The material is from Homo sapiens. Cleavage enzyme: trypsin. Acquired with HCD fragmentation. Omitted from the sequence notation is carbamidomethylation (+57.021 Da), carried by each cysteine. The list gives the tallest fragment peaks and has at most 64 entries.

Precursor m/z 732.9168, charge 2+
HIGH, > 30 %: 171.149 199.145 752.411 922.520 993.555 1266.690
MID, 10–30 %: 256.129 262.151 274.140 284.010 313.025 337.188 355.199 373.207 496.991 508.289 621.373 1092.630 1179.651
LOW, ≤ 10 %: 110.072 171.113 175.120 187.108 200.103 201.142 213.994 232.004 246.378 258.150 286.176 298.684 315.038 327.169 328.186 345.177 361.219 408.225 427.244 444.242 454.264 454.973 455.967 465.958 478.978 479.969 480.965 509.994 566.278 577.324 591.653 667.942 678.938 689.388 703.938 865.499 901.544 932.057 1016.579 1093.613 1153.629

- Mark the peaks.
  y9 (993.555); y8 (922.520); y12 (1266.690); a2 (171.149); b2 (199.145); y6 (752.411); b4-18 (355.199); int(VSS-18) (256.129); y10 (1092.630); y5 (621.373); y11 (1179.651); y4 (508.289); b4 (373.207); y2 (262.151); int(VSS) (274.140); y7 (865.499); y3 (361.219); int(VS) (187.108); b3 (286.176); int(SSVA) (345.177); y1 (175.120); b5-18 (454.264); int(VA) (171.113)

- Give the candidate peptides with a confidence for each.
  VVSSVAGLMLFVSR - confident

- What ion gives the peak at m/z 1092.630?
  m/z 1092.630: y10, the last 10 residues (VAGLMLFVSR), charge 1+.

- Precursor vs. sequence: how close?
  The theoretical m/z is 732.9158, which gives an error of +1.4 ppm.

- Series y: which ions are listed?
  y1, y2, y3, y4, y5, y6, y7, y8, y9, y10, y11 and y12.

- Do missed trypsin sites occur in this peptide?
  Count: 0.